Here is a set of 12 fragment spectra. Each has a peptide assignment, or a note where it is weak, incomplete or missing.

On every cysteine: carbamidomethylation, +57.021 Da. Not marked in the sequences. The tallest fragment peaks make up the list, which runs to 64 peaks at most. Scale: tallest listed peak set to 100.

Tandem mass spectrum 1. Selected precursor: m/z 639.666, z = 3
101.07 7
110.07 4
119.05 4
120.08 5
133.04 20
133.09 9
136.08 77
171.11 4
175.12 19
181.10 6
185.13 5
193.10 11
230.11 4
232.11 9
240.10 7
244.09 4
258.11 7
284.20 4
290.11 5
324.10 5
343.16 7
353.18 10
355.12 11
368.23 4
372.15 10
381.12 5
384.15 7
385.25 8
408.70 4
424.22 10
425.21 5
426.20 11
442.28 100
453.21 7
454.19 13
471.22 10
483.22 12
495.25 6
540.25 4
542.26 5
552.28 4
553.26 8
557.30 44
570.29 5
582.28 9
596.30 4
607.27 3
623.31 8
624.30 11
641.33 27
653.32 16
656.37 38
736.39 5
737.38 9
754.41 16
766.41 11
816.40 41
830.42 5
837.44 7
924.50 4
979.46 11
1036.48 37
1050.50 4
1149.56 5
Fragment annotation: -
Proposed peptide: no peptide assigned

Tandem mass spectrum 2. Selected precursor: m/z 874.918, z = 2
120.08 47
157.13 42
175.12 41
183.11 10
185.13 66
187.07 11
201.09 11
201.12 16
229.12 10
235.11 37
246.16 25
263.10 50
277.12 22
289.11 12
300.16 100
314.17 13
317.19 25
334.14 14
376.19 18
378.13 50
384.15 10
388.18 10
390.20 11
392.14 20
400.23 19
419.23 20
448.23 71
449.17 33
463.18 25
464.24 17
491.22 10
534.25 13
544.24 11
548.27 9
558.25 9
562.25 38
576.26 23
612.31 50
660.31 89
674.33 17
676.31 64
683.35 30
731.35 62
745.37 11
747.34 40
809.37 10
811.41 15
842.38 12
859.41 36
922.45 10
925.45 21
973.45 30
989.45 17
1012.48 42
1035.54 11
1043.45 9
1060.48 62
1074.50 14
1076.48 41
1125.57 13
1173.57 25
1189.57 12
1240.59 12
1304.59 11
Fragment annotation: -
Proposed peptide: unassigned

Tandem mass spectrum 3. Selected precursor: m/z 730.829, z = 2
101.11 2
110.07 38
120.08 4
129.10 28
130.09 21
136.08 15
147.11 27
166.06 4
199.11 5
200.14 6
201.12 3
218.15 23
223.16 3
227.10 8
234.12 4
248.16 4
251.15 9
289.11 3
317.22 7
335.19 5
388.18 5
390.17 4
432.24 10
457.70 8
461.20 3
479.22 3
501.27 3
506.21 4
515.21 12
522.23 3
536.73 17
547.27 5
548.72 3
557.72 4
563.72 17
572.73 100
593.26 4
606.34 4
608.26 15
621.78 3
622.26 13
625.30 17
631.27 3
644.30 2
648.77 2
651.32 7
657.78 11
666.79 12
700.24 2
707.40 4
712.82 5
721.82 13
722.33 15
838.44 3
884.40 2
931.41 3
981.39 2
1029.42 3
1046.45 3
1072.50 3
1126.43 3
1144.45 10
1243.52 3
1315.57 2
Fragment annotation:
y1 +K 147.11
y2 +A 218.15
y3 +V 317.22
y4 +D 432.24
y5 +D 547.27
y6 +D(+37.95) 700.24
b3 +SSN 289.11
b4 +V 388.18
b5 +L 501.27
b9 1029.42
b10 +D 1144.45
b11 +V 1243.52
y1-H2O 129.10
y1-NH3 130.09
y2-H2O 200.14
y2-NH3 201.12
b10-H2O 1126.43
prec-H2O^2 721.82
prec-NH3^2 722.33
Imm-K 101.11
Imm-F 120.08
Proposed peptide: SSNVLLFDDDVAK with a calcium ion in place of two protons (+37.947 Da); the site is not settled 90%

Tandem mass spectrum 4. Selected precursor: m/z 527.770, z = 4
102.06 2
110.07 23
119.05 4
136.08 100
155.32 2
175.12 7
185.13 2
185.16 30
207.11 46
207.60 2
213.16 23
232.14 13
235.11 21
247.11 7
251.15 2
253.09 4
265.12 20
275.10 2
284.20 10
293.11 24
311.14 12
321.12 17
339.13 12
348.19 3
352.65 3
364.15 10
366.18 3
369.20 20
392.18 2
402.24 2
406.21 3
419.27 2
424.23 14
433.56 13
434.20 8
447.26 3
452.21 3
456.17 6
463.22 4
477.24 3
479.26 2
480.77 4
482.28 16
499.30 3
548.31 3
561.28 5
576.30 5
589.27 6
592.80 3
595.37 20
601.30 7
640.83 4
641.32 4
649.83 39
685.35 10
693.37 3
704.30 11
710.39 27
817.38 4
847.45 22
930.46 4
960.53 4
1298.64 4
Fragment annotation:
y1 +R 175.12
y2 +G 232.14
y3 +H 369.20
y4 +L 482.28
y5 +I 595.37
y6 +D 710.39
y7 +H 847.45
y7^2 424.23
y8 +L 960.53
y8^2 480.77
y11^2 +N(-17.03)GS 601.30
y12 +P 1298.64
y12^2 649.83
y12^3 433.56
y13^2 +A 685.35
b2 +VL 213.16
b3 +A 284.20
b4 +Y 447.26
b5 +E 576.30
y6-NH3 693.37
y11-NH3^2 592.80
y12-H2O^2 640.83
y12-NH3^2 641.32
b17-NH3^2 930.46
a2 185.16
a4 419.27
a5 548.31
LA internal 185.13
AY-CO internal 207.11
AY internal 235.11
LH internal 251.15
HD internal 253.09
YE-CO internal 265.12
YE-H2O internal 275.10
YE internal 293.11
PN(-17.03)GS internal 339.13
LAY internal 348.19
AYE internal 364.15
LHD internal 366.18
PN(-17.03)GSL internal 452.21
YEY internal 456.17
LAYE internal 477.24
LHDI internal 479.26
PN(-17.03)GSLH internal 589.27
Imm-E 102.06
Imm-H 110.07
Imm-Y 136.08
Proposed peptide: VLAYEYAPN(-17.03)GSLHDILHGR 70%

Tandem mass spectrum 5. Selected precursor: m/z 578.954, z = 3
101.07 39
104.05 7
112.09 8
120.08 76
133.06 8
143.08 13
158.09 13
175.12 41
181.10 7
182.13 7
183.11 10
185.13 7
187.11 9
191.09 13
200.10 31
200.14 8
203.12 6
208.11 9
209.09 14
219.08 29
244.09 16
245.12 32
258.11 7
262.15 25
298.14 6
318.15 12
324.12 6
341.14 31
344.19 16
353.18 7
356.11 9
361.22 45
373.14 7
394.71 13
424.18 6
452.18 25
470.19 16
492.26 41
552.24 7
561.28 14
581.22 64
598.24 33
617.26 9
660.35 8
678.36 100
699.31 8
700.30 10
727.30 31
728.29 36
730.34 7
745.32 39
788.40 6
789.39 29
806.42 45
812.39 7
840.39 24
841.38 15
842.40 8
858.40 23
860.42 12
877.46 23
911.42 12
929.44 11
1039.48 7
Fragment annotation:
y1 +R 175.12
y2 +S 262.15
y3 +V 361.22
y4 +M 492.26
y6 +VS 678.36
y7 +Q 806.42
y8 +A 877.46
b3 +QPD 341.14
b5 +QE 598.24
b6 +F 745.32
b7 +L 858.40
b8 +A 929.44
y1-NH3 158.09
y2-NH3 245.12
y3-NH3 344.19
y5-H2O 561.28
y6-H2O 660.35
y7-H2O 788.40
y7-NH3 789.39
y7-H2O^2 394.71
y8-NH3 860.42
b2-H2O 208.11
b2-NH3 209.09
b3-NH3 324.12
b4-NH3 452.18
b5-NH3 581.22
b6-H2O 727.30
b6-NH3 728.29
b7-H2O 840.39
b7-NH3 841.38
b8-H2O 911.42
b9-H2O 1039.48
a1 101.07
LA internal 185.13
VS internal 187.11
SM-CO internal 191.09
AQ internal 200.10
SM internal 219.08
DQ internal 244.09
QE internal 258.11
VSM internal 318.15
DQE internal 373.14
PDQE internal 470.19
PDQEF internal 617.26
PDQEFL internal 730.34
Imm-M 104.05
Imm-R-NH3 112.09
Imm-F 120.08
Proposed peptide: QPDQEFLAQVSMVSR 85%
Cleavages seen: 10 of 14

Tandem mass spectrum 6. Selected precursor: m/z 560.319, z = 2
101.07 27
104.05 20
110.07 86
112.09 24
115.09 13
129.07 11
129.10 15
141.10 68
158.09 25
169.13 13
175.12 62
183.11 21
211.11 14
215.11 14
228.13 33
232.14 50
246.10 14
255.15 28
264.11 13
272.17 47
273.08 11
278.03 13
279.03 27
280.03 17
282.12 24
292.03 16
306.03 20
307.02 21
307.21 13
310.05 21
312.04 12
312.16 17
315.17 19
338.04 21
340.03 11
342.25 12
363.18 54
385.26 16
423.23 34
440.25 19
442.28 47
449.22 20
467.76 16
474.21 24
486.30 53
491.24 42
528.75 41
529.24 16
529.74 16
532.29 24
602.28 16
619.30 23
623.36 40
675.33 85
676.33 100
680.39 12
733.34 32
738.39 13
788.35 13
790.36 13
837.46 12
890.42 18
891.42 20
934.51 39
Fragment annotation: -
Proposed peptide: unassigned

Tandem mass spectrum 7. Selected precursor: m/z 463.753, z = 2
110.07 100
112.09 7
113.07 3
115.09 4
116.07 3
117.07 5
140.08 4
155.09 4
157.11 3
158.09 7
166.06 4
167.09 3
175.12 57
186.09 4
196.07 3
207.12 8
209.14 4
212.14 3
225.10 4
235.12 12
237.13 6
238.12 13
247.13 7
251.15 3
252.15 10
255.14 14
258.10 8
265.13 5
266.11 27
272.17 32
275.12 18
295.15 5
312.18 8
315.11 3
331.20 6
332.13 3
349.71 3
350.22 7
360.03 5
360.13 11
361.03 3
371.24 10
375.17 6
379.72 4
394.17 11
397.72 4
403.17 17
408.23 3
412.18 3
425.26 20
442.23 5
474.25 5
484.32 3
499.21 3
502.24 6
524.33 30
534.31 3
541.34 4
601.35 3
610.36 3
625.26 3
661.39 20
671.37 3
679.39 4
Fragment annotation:
y1 +R 175.12
y2 +H 312.18
y3 +I 425.26
y4 +V 524.33
y5 +H 661.39
y5^2 331.20
y6^2 +P 379.72
b3 +AN(-17.03)P 266.11
b4 +H 403.17
b5 +V 502.24
y1-H2O 157.11
y1-NH3 158.09
y2-NH3 295.15
y3-NH3 408.23
a3 238.12
a4 375.17
a5 474.25
PH-CO internal 207.12
HV-CO internal 209.14
PH internal 235.12
HV internal 237.13
IH internal 251.15
N(-17.03)PH internal 332.13
HVI internal 350.22
Imm-H 110.07
Imm-R-NH3 112.09
Proposed peptide: AN(-17.03)PHVIHR 75%

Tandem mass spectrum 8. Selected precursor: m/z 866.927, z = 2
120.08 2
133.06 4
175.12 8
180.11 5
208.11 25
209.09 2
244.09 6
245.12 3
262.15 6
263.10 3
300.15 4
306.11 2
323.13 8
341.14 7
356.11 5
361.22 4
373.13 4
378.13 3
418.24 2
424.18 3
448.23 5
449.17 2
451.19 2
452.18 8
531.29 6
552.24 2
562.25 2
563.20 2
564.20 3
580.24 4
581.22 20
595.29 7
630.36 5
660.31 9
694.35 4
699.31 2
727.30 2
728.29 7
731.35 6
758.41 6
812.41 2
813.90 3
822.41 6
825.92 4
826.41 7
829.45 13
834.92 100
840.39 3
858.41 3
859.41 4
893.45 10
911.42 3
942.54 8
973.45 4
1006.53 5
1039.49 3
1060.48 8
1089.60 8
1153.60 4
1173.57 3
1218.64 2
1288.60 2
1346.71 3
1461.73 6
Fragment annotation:
y1 +R 175.12
y2 +S 262.15
y3 +V 361.22
y5 +SM(+15.99) 595.29
y6 +V 694.35
y7 +Q 822.41
y8 +A 893.45
y9 +L 1006.53
y10 +F 1153.60
b3 +QPD 341.14
b5 +QE(-18.01) 580.24
b6 +F 727.30
b7 +L 840.39
b8 +A 911.42
b9 +Q 1039.49
y2-NH3 245.12
y5-CH4SO 531.29
y6-CH4SO 630.36
y7-CH4SO 758.41
y8-CH4SO 829.45
y9-CH4SO 942.54
y10-CH4SO 1089.60
b2-H2O 208.11
b2-NH3 209.09
b3-H2O 323.13
b4-H2O 451.19
b4-NH3 452.18
b5-NH3 563.20
a5 552.24
a6 699.31
prec-CH4SO^2 834.92
prec-NH3^2 858.41
Imm-F 120.08
Proposed peptide: QPDQE(-18.01)FLAQVSM(+15.99)VSR 85%
Cleavages seen: 10 of 14

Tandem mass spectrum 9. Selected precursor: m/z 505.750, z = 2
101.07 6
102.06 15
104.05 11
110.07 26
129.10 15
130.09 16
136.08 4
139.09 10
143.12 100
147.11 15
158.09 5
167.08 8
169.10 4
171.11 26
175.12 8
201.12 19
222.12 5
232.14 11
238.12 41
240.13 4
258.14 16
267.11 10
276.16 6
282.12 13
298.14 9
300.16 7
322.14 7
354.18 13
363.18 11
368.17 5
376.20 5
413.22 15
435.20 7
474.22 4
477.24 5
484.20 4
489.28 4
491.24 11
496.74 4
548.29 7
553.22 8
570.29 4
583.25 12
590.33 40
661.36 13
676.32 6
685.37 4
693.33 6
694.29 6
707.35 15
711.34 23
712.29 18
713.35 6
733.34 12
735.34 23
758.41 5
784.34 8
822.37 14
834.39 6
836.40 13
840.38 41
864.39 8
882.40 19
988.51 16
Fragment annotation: -
Proposed peptide: no reliable match

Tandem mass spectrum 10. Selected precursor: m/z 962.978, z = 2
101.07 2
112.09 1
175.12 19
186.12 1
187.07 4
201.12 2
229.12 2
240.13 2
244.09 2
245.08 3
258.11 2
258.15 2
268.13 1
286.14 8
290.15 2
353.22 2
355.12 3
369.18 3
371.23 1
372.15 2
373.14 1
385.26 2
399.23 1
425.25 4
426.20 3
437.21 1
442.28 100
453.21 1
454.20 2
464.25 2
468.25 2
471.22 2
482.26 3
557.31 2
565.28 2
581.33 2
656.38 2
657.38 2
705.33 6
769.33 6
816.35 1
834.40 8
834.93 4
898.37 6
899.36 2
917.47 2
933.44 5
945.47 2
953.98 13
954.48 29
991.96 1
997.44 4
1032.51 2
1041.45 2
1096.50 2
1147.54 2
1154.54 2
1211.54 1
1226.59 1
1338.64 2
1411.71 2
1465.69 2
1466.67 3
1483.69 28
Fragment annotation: -
Proposed peptide: unidentified

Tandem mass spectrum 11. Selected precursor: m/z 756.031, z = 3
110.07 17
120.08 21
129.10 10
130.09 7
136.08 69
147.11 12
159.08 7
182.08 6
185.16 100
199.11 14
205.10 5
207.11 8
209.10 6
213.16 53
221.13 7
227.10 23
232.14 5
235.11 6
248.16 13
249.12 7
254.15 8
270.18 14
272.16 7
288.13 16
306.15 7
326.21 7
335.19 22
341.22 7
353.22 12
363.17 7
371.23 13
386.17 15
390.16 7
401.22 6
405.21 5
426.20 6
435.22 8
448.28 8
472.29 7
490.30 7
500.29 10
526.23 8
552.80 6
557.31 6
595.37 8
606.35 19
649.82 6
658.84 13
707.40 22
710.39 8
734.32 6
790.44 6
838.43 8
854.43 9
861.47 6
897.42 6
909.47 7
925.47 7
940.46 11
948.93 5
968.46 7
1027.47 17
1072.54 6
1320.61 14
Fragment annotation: -
Proposed peptide: no confident match

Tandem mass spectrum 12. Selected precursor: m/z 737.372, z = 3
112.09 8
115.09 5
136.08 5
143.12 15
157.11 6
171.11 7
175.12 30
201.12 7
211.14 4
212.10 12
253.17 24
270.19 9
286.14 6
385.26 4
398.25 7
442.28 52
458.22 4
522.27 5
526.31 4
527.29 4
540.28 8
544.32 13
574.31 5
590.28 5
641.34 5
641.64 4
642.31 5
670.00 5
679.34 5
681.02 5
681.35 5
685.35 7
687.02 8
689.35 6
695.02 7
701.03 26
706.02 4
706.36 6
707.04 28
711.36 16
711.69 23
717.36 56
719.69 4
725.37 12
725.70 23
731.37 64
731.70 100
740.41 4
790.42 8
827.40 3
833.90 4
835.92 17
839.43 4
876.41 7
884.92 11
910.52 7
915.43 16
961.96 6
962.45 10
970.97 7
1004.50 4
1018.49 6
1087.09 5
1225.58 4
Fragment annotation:
y1 +R 175.12
y3 +PL 385.26
y4 +G 442.28
y17^2 970.97
b2 +LR 270.19
b3 +Q 398.25
b4 +E 527.29
b5 +N 641.34
b6 +V 740.41
b8 +VA 910.52
b15^2 884.92
b17^2 +GP 961.96
b18^2 +L 1018.49
y1-H2O 157.11
y15-NH3^2 833.90
y17-NH3^2 962.45
b2-NH3 253.17
b15-NH3^2 876.41
prec-H2O^3 731.37
prec-NH3^3 731.70
VA-CO internal 143.12
VA internal 171.11
PL internal 211.14
Imm-R-NH3 112.09
Imm-Y 136.08
Proposed peptide: LRQENVVALLGYCVDGPLR with a calcium ion in place of two protons (+37.947 Da); the site is not settled 90%

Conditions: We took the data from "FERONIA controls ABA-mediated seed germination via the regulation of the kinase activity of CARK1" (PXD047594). Sample organism: Arabidopsis thaliana. The study asks how the receptor-like kinase FERONIA controls ABA-mediated seed germination through the cytoplasmic kinase CARK1. The single deposited run is an LC-MS/MS analysis of CARK1 protein pulled down by immunoprecipitation, used to map the residues that FER phosphorylates. The sample: material: immunoprecipitated protein; extract: immunoprecipitation, tryptic digest. Digestion was done with trypsin. Setup: Q Exactive HF, HCD.